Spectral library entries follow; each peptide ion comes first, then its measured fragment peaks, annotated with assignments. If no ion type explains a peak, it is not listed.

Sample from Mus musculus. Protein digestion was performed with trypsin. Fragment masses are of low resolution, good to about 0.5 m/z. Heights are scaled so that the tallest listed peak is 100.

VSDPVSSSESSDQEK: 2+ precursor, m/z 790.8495
169.12	66 [b2-H2O];
258.16	21 [y2-H2O];
284.16	41 [b3-H2O];
399.17	34 [b4];
606.25	33 [y5];
672.40	25 [b7];
822.36	27 [y7];
996.65	49 [y9];
1083.50	100 [y10];
1084.55	52 [y10 isotope];
1182.62	29 [y11];
1279.75	26 [y12]
ID confidence: 0.99